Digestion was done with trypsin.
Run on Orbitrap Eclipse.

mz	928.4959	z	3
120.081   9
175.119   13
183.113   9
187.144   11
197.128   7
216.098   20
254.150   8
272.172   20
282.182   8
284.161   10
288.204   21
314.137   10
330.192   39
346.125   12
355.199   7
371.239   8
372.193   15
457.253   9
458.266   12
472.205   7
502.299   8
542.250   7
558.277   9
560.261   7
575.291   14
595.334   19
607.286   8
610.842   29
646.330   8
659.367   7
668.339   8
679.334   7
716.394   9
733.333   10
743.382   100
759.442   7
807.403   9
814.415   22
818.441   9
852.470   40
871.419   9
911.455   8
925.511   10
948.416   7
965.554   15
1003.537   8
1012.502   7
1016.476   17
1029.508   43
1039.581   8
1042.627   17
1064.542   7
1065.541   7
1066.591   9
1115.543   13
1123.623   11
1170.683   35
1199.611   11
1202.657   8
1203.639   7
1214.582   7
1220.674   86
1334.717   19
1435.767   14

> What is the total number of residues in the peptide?
Peptide length = 27 residues.

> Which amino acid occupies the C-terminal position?
Arginine [R].

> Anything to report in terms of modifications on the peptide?
None.

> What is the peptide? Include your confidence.
LTTEDFAGVTISLTNPGTIGTVHSVPR [very high, 99%]

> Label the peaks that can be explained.
120.081 (Imm-F) | 175.119 (y1) | 187.144 (a2) | 197.128 (b2-H2O) | 272.172 (y2) | 284.161 (int(SVP)) | 346.125 (int(TED)) | 371.239 (y3) | 542.250 (b5-H2O) | 560.261 (b5) | 595.334 (y5) | 610.842 (y12(2+)) | 818.441 (y16(2+)) | 852.470 (y8) | 925.511 (y18(2+)) | 965.554 (y9) | 1066.591 (y10) | 1123.623 (y11) | 1202.657 (y12-H2O) | 1203.639 (y12-NH3) | 1220.674 (y12) | 1334.717 (y13) | 1435.767 (y14)

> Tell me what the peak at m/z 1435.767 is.
mz=1435.767; ion=y14; description=the last 14 residues (TNPGTIGTVHSVPR), charge 1+

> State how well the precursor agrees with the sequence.
Since the calculated m/z is 928.4907, the error works out to +5.7 ppm.

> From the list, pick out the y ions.
y1, y2, y3, y5, y8, y9, y10, y11, y12, y13, y14, y16 and y18.